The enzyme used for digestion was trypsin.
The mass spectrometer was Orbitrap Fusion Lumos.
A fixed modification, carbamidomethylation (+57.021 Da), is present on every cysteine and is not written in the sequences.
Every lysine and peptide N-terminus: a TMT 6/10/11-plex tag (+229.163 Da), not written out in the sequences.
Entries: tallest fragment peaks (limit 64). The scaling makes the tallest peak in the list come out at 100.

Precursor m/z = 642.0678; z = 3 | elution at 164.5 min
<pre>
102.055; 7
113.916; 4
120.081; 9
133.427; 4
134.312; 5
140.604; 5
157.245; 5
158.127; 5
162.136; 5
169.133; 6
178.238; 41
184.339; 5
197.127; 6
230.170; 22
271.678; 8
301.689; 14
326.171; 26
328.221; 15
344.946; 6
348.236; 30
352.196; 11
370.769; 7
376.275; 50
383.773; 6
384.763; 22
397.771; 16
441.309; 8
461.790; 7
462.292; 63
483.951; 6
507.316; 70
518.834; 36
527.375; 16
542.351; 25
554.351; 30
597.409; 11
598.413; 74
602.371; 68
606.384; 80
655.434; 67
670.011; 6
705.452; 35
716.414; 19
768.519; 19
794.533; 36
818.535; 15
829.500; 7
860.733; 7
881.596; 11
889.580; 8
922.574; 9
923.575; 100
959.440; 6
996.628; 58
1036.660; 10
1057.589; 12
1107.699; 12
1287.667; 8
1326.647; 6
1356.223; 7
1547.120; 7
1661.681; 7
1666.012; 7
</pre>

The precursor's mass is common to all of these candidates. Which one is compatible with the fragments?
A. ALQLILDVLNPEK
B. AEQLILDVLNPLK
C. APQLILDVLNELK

Option A.

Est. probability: 99%
Assignments:
y3 602.371
b4 655.434
b7 996.628
y1 376.275
b3 542.351
whole tag 230.170
y4 716.414
b5 768.519
y3(2+) 301.689
b6 881.596
y5 829.500
imm. E 102.055
Further peaks fit a co-eluting peptide: ILAAPVELALVVMK, 3+, precursor 642.41. Ions: y2 507.316, b3 527.375, b4 598.413, y3 606.384, y4 705.452, b6 794.533, y5 818.535, b7 923.575, b8 1036.660, b9 1107.699